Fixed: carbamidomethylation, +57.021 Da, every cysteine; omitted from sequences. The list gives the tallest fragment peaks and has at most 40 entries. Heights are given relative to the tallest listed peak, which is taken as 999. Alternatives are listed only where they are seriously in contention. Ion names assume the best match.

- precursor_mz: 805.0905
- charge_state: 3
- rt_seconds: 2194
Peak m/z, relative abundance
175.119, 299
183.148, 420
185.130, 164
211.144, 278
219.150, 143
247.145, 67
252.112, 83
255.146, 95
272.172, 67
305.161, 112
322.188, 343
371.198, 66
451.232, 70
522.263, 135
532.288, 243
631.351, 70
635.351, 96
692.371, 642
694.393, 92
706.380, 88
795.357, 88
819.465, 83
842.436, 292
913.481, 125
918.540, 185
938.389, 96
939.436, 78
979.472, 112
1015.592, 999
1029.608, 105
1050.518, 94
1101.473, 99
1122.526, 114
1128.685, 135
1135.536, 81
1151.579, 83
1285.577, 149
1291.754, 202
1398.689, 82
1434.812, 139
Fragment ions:
  175.119 y1
  183.148 internal LP-CO
  185.130 b2
  211.144 internal LP
  252.112 internal NH
  305.161 y2-NH3
  322.188 y2
  451.232 y3
  522.263 y4
  635.351 y5
  692.371 y6
  918.540 y8
  979.472 b9
  1015.592 y9
  1122.526 b10
  1128.685 y10
  1285.577 b11
  1291.754 y11
  1398.689 b12
  1434.812 y12
Best hit: IANDNSLNHE(me)YLPILGLAEFR, probability 0.90
Molecular formula: C109H169N29O33; Theoretical neutral mass: 2412.2438 Da; Mass error: +2.4 ppm; Backbone bonds with an ion: 12 of 20; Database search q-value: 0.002; Protein match: Aspartate aminotransferase, cytoplasmic (Got1, P05201); Residues: 61-81; Order taken from the database: I1-A2, N3-H9

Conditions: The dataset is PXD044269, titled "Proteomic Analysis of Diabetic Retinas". The sample was prepared from Mus musculus. The study asks how diabetes changes the retinal proteome and O-glycoproteome in mice. Retinas from streptozotocin-induced diabetic and vehicle-treated control mice were taken 12 weeks after injection and analysed by global GeLC-MS/MS proteomics, with a separate O-glycan enriched workflow. Recorded for this sample: strain: C57BL/6J; material: retina; extract: global proteome (no glycan enrichment). Proteins were digested with trypsin. Measured on LTQ Orbitrap Velos (HCD).